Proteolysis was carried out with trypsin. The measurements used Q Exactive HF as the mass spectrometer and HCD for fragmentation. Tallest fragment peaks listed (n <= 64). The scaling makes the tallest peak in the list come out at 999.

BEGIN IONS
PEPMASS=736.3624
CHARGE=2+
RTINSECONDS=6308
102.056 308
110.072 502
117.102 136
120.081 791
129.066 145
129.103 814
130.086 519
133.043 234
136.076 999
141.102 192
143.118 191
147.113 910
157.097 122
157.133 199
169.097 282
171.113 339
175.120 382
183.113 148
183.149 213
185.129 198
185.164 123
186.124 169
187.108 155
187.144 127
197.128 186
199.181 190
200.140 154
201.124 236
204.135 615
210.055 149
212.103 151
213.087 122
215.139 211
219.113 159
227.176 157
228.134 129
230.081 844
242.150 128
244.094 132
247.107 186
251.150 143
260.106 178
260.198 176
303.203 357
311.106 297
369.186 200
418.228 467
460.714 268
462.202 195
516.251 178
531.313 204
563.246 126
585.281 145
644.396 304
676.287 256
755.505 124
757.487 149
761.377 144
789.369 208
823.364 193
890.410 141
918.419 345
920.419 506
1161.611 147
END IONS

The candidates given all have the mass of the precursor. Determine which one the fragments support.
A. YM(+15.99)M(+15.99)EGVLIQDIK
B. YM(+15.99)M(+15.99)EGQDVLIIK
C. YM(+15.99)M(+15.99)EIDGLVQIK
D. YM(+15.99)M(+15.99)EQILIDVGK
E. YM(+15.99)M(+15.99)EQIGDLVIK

(D)
Totals of matched b and y ions: 4 for A, 4 for B, 4 for C, 9 for D and 6 for E.

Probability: 99%
Fragment matches:
102.056: imm(E)
129.103: y1-H2O
130.086: y1-NH3
136.076: imm(Y)
147.113: y1
186.124: y2-H2O
187.108: y2-NH3
204.135: y2
247.107: b2-CH4SO
303.203: y3
311.106: b2
418.228: y4
531.313: y5
644.396: y6
757.487: y7
1161.611: y10